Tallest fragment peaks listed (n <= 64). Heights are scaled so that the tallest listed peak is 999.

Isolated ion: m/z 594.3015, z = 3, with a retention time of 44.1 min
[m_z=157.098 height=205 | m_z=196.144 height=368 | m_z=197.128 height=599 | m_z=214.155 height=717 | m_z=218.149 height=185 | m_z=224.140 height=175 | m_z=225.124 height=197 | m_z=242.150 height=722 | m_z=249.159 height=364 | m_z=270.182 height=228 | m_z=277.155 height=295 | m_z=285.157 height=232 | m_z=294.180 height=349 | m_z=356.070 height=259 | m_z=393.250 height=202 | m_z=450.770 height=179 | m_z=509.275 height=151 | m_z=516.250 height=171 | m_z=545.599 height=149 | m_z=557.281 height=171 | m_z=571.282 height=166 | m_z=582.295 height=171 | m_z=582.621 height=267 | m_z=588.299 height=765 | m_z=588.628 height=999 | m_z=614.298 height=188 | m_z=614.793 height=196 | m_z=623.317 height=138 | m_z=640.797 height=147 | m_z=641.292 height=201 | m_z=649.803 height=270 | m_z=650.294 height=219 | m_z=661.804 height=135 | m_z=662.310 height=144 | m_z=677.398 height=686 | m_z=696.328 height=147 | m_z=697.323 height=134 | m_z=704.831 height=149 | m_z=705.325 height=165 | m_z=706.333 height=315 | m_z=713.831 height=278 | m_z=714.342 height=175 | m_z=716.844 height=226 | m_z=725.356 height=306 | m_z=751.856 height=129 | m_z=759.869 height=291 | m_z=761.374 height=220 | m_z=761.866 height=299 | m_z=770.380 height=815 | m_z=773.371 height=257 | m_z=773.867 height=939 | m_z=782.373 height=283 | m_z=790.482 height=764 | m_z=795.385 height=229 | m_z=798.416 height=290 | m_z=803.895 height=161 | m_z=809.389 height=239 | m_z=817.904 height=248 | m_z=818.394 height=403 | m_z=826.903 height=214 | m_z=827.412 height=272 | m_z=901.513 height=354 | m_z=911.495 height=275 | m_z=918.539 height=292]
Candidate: unknown
Neutral mass: 1779.883 Da

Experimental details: Source species: Homo sapiens. Sample conditions: strain: HEK293T; material: cells; genotype: overexpression of GFP-USF2; treatment: GFP-Trap pull-down (bait GFP-USF2); extract: GFP-Trap eluate. The proteins underwent trypsin digestion. Spectra were acquired by HCD fragmentation; the instrument was Orbitrap Exploris 240.